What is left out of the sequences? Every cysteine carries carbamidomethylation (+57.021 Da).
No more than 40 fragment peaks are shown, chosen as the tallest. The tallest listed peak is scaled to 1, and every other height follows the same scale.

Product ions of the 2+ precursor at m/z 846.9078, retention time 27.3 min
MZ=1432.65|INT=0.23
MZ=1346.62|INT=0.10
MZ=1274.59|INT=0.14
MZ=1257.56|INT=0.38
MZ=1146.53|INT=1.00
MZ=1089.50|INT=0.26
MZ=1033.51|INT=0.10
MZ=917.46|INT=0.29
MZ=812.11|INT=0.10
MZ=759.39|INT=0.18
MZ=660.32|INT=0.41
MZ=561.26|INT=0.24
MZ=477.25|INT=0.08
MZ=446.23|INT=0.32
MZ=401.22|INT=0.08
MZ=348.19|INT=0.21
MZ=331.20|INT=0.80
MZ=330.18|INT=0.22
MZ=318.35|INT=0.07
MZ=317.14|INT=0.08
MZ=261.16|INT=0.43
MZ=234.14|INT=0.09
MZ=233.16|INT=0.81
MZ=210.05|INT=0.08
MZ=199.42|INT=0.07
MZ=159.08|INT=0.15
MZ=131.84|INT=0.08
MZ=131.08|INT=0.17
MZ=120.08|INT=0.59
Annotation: 120.08 = imm(F), 131.08 = int SA-28, 159.08 = int SA, 233.16 = a2, 234.14 = y2, 261.16 = b2, 330.18 = b3-18, 331.20 = y3, 348.19 = b3, 401.22 = b4-18, 446.23 = y4, 561.26 = y5, 660.32 = y6, 759.39 = y7, 917.46 = y9, 1033.51 = b11, 1089.50 = y11, 1146.53 = y12, 1257.56 = y13-17, 1274.59 = y13, 1432.65 = y15
Potential peptides:
1) FLSAQGGDASVVDDPSK, 99%
Mass error: +0.5 ppm
Explained intensity: 91%
Bond coverage: 12 of 16

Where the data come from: The proteins underwent trypsin digestion. MS instrument: Q Exactive HF | fragmentation: HCD.